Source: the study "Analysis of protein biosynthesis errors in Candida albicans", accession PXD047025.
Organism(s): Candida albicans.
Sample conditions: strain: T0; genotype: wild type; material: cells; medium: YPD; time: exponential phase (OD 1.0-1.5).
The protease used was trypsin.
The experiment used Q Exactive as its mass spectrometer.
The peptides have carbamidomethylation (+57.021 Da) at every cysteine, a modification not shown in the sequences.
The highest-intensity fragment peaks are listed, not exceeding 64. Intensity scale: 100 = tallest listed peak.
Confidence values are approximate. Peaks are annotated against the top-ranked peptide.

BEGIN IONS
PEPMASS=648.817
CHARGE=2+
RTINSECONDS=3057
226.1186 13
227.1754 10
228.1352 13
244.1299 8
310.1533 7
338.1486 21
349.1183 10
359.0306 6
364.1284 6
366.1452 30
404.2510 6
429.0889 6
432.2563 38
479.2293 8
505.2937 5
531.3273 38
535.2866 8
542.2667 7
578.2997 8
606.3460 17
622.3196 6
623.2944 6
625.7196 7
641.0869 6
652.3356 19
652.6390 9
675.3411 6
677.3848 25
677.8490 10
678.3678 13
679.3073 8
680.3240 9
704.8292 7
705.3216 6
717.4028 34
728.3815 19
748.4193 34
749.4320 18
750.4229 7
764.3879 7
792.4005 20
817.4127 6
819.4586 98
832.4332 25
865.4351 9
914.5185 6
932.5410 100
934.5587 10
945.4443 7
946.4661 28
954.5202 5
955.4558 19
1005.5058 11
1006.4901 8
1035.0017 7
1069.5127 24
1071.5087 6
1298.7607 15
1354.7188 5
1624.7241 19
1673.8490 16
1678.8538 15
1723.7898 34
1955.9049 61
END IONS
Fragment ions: 679.3073 (y5), 792.4005 (y6 +L), 955.4558 (y7 +Y), 1069.5127 (y8 +N), 228.1352 (b2 +NL), 1005.5058 (y8-CH4SO)
Sequence: NLNYLEDIM[Oxidation]R, probability 0.90
Mods: oxidation on M9 | Molecular formula: C55H89N15O19S | Theoretical neutral mass: 1295.6180 Da | Bond coverage: 4 of 9 | Protein's organism: Candida albicans | Order not shown by the fragments: N1-L2, E6-R10